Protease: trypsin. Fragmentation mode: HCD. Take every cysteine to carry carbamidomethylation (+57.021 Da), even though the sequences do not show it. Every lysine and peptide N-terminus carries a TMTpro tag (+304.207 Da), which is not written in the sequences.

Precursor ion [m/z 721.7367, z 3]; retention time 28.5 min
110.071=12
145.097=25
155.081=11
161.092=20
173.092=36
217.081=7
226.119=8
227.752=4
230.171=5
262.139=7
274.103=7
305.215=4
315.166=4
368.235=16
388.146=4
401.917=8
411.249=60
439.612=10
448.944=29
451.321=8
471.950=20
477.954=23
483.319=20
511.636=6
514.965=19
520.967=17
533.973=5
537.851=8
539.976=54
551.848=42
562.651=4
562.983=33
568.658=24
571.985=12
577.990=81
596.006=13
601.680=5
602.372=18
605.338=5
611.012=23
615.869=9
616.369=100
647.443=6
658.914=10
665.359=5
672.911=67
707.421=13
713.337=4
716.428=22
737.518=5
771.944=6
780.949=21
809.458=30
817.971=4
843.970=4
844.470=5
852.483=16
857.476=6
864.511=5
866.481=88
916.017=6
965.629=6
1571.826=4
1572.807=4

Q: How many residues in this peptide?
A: A total of 15 residues.

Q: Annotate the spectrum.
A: 161.092 is y2 +AA, 262.139 is y3 +T, 737.518 is b1 +K, 965.629 is b3 +VE, 483.319 is b3^2, 551.848 is b4^2 +H, 616.369 is b5^2 +E, 672.911 is b6^2 +I, 716.428 is b7^2 +S, 780.949 is b8^2 +E, 809.458 is b9^2 +G, 866.481 is b10^2 +N, 916.017 is b11^2 +V, 315.166 is y4-H2O, 707.421 is b7-H2O^2, 771.944 is b8-H2O^2, 857.476 is b10-H2O^2, 145.097 is int(AT-CO), 155.081 is int(AT-H2O), 173.092 is int(AT), 217.081 is int(SE), 274.103 is int(SEG), 388.146 is int(SEGN), 110.071 is H immonium, 305.215 is tag ion

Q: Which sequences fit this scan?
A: KVEHEISEGNVATAA, probability 99%

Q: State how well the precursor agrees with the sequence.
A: The error is +2.5 ppm relative to the theoretical m/z of 721.7349.

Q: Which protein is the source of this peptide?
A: SWI/SNF complex subunit SMARCC1 (SMARCC1, Q92922), residues 856 to 870.